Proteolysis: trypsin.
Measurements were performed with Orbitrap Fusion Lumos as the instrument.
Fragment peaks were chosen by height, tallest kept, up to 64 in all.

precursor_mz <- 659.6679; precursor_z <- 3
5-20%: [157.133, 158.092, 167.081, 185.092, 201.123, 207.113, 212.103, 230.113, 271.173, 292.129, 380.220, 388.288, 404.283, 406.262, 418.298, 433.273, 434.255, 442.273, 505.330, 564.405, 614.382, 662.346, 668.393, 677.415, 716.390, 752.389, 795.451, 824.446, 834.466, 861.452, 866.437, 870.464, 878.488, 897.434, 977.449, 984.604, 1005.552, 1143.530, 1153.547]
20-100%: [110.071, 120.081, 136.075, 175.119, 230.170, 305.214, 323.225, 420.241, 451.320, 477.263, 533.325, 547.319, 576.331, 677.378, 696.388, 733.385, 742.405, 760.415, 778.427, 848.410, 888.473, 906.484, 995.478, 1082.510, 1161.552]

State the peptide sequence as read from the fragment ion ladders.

Neutral precursor mass: 1975.982 Da, from m/z 659.6679 at charge 3+.

Starting from water plus a proton (19.018), the y series reads from the C-terminus:
y1 175.119: +156.101 = R
y? 547.319: +372.200 = a gap, not read here
y? 662.346: +115.027 = D
y? 733.385: +71.039 = A
y? 848.410: +115.025 = D
y? 995.478: +147.068 = F
y? 1082.510: +87.032 = S
y? 1153.547: +71.037 = A
The whole peptide (MH+) lies 823.44 above the last y ion, matching a gap, not read here

b-ion ladder, read starting at the N-terminus, from a single proton (1.007):
b1 420.241: +419.234 = D with the terminal +304.21
b2 533.325: +113.084 = L/I
b3 696.388: +163.063 = Y
b4 824.446: +128.058 = Q

Combined: [TMTpro]-DLYQASFDAD[372.200 Da]R. These steps give only the mass of each gap. L is written for L/I.

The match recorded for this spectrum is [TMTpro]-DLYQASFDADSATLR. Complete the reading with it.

372.200: SATL, 372.201 by calculation
Its calculated mass is 1975.981 Da, and the precursor gives 1975.982.

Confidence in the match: 0.99
Annotation:
  175.12 y1
  547.32 y5
  662.35 y6
  733.39 y7
  848.41 y8
  995.48 y9
  1082.51 y10
  1153.55 y11
  420.24 b1
  533.33 b2
  696.39 b3
  824.45 b4
  158.09 y1-NH3
  271.17 y2-NH3
  442.27 y4-H2O
  505.33 a2
  668.39 a3
  120.08 immonium F
  136.08 immonium Y
  305.21 cleaved tag